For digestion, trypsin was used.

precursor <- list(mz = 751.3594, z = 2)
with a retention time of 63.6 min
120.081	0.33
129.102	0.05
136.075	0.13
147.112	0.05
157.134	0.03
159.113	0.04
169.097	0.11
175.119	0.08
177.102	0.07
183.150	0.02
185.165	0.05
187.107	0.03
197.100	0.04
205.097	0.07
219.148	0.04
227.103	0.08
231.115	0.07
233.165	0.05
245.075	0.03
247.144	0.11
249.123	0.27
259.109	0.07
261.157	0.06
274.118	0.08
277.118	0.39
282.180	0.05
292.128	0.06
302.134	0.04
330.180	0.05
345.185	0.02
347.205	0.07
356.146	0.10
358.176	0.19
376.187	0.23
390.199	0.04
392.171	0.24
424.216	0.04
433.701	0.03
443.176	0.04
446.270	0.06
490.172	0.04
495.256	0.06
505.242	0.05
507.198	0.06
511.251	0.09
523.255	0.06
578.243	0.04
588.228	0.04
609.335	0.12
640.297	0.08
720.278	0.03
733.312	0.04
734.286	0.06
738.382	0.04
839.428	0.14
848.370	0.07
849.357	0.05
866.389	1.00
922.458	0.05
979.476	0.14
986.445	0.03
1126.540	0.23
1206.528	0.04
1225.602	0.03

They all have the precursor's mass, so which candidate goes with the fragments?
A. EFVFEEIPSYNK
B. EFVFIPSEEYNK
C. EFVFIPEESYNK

(C)

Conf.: 90%
Marked peaks: Imm-F (120.081); y1-H2O (129.102); Imm-Y (136.075); y1 (147.112); int. FV-CO (219.148); int. PE (227.103); int. FV (247.144); a2 (249.123); b2-H2O (259.109); y2 (261.157); b2 (277.118); int. PEE (356.146); b3-H2O (358.176); b3 (376.187); y3 (424.216); y7^2 (433.701); int. PEES (443.176); b4-H2O (505.242); y4 (511.251); b4 (523.255); y5 (640.297); y7-H2O (848.370); y7-NH3 (849.357); y7 (866.389); y8 (979.476); y9 (1126.540); y10 (1225.602)